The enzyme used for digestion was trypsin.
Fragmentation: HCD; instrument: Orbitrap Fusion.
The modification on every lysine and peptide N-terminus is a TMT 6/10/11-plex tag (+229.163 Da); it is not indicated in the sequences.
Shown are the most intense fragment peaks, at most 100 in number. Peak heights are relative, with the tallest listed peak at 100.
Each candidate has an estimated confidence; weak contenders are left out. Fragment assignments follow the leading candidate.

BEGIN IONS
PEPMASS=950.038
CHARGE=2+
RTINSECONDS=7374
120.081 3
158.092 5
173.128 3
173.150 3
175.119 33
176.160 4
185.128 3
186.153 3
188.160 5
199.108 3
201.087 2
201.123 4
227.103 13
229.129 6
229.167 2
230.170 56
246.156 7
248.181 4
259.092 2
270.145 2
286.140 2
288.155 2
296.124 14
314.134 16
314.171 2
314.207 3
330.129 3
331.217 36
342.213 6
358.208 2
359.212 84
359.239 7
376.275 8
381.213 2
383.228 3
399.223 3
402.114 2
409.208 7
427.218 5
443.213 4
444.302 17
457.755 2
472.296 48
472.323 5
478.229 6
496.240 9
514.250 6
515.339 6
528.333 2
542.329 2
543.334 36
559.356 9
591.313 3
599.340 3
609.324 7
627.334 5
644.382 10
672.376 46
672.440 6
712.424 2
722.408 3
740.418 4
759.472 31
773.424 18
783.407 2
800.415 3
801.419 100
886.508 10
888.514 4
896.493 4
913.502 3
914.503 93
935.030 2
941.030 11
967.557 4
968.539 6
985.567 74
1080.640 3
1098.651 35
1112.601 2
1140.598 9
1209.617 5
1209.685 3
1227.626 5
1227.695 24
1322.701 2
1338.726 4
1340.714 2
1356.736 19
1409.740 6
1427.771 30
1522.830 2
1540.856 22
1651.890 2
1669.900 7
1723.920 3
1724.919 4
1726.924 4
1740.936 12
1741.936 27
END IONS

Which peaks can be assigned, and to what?
175.119 -> y1 | 246.156 -> y2 | 359.239 -> y3 | 472.323 -> y4 | 559.356 -> y5 | 672.440 -> y6 | 759.472 -> y7 | 888.514 -> y8 | 985.567 -> y9 | 1098.651 -> y10 | 1227.695 -> y11 | 1356.736 -> y12 | 359.212 -> b1 | 472.296 -> b2 | 543.334 -> b3 | 672.376 -> b4 | 801.419 -> b5 | 914.503 -> b6 | 1140.598 -> b8 | 1227.626 -> b9 | 1340.714 -> b10 | 158.092 -> y1-NH3 | 229.129 -> y2-NH3 | 342.213 -> y3-NH3 | 542.329 -> y5-NH3 | 967.557 -> y9-H2O | 968.539 -> y9-NH3 | 1080.640 -> y10-H2O | 1209.685 -> y11-H2O | 1338.726 -> y12-H2O | 783.407 -> b5-H2O | 896.493 -> b6-H2O | 1209.617 -> b9-H2O | 1322.701 -> b10-H2O | 1409.740 -> b11-H2O | 1522.830 -> b12-H2O | 331.217 -> a1 | 444.302 -> a2 | 515.339 -> a3 | 644.382 -> a4 | 773.424 -> a5 | 886.508 -> a6 | 1112.601 -> a8 | 941.030 -> parent-H2O^2 | 173.128 -> internal SL-CO | 185.128 -> internal LA | 199.108 -> internal PE-CO | 201.087 -> internal AE | 201.123 -> internal SL | 227.103 -> internal PE | 259.092 -> internal EE | 270.145 -> internal SLS-H2O | 288.155 -> internal SLS | 296.124 -> internal PES-H2O | 314.134 -> internal PES | 314.171 -> internal LAE | 314.207 -> internal LSL | 330.129 -> internal AEE | 427.218 -> internal LPES | 443.213 -> internal LAEE | 514.250 -> internal PESLS | 627.334 -> internal PESLSL | 230.170 -> intact tag

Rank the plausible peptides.
ELAEELPESLSLLAR (99%)